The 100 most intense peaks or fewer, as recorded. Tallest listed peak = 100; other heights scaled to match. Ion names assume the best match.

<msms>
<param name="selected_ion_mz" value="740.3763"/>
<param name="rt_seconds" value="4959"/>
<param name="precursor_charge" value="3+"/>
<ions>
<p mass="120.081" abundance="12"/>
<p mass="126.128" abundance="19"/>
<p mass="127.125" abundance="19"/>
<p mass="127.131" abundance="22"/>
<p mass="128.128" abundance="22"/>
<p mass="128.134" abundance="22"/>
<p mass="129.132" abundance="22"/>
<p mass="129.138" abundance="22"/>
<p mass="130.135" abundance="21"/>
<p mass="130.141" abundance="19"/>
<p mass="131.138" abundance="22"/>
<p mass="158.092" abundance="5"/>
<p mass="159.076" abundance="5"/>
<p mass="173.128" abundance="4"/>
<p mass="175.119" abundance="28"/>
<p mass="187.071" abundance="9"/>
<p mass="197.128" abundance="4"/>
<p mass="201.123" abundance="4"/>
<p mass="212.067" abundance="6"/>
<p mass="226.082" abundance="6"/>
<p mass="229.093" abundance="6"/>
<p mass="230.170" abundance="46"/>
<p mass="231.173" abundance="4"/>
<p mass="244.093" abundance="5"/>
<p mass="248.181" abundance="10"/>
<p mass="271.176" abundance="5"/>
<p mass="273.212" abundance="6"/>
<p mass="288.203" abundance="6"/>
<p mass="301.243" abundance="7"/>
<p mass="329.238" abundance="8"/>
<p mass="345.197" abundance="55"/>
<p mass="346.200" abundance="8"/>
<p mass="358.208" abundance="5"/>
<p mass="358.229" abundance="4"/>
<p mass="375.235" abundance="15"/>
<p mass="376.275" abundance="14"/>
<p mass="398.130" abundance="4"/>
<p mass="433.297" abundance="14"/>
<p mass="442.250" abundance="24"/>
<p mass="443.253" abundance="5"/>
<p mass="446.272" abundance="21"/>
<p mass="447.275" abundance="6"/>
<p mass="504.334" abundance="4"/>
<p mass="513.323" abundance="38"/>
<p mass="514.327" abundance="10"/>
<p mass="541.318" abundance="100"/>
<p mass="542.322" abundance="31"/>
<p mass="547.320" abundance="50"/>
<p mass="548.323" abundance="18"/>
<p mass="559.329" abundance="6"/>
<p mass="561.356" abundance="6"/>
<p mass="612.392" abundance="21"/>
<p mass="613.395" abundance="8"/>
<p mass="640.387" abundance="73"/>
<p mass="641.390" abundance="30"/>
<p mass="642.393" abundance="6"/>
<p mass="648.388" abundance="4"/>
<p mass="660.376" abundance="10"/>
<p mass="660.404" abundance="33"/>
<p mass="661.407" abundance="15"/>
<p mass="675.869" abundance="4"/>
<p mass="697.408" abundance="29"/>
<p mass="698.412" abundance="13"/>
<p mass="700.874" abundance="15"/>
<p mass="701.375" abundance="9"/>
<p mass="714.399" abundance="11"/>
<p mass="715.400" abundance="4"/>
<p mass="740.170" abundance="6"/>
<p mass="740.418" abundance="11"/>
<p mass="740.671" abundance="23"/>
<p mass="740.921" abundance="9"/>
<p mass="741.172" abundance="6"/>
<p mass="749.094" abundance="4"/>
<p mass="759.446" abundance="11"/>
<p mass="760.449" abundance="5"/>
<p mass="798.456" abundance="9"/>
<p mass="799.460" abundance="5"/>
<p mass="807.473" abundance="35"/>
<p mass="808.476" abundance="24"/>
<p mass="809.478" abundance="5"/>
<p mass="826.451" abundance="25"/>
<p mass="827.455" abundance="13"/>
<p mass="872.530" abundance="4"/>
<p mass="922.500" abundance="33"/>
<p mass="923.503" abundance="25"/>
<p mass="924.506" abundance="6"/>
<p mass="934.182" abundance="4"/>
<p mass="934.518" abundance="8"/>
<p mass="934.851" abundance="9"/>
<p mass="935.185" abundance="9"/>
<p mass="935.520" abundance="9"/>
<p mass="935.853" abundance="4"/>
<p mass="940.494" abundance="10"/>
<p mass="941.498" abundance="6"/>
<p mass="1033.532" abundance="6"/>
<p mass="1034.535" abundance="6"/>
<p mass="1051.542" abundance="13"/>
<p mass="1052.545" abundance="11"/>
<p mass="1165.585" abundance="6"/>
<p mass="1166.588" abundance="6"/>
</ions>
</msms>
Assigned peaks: 175.119 (y1 +R), 288.203 (y2 +L), 375.235 (y3 +S), 446.272 (y4 +A), 547.320 (y5 +T), 660.404 (y6 +L), 807.473 (y7 +F), 922.500 (y8 +D), 1051.542 (y9 +E), 1165.585 (y10 +N), 345.197 (b1 +(tmt)-D), 442.250 (b2 +P), 541.318 (b3 +V), 640.387 (b4 +V), 697.408 (b5 +G), 826.451 (b6 +E), 940.494 (b7 +N), 158.092 (y1-NH3), 271.176 (y2-NH3), 358.208 (y3-NH3), 1033.532 (y9-H2O), 513.323 (a3), 612.392 (a4), 798.456 (a6), 159.076 (internal AS), 173.128 (internal SL-CO), 187.071 (internal GE), 197.128 (internal PV), 201.123 (internal SL), 226.082 (internal EN-H2O), 229.093 (internal NN), 244.093 (internal EN), 120.081 (imm(F)), 230.170 (whole tag), 126.128 (tag reporter), 127.125 (tag reporter), 127.131 (tag reporter), 128.128 (tag reporter), 128.134 (tag reporter), 129.132 (tag reporter), 129.138 (tag reporter), 130.135 (tag reporter), 130.141 (tag reporter), 131.138 (tag reporter), 231.173 (whole tag isotope), 346.200 (b1 isotope), 443.253 (b2 isotope), 447.275 (y4 isotope), 514.327 (a3 isotope), 542.322 (b3 isotope), 548.323 (y5 isotope), 613.395 (a4 isotope), 641.390 (b4 isotope), 642.393 (b4 2nd isotope), 661.407 (y6 isotope), 698.412 (b5 isotope), 799.460 (a6 isotope), 808.476 (y7 isotope), 809.478 (y7 2nd isotope), 827.455 (b6 isotope), 923.503 (y8 isotope), 924.506 (y8 2nd isotope), 941.498 (b7 isotope), 1034.535 (y9-H2O isotope), 1052.545 (y9 isotope), 1166.588 (y10 isotope)
Interpretation: (tmt)-DPVVGENNNEDFLTASLR [very strong, 99%]
Modified residues: a TMT 6/10/11-plex tag on the N-terminus
Elemental formula: C92[13C]4H152N25[15N]O34
Precursor mass error: +0.1 ppm
Bond coverage: 17 of 17
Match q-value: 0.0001
Measured neutral mass: 2218.107 Da
Residues whose order the peaks leave open: none

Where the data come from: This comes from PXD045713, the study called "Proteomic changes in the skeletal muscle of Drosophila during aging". Derived from Drosophila melanogaster. Experimental condition: run type: fraction series; strain: w1118; material: thorax (skeletal muscle), male; mixed conditions: age 1 week and 8 weeks; fraction: 6. The digest was prepared with trypsin. Peptides were fragmented with HCD and the spectra were recorded on Orbitrap Fusion.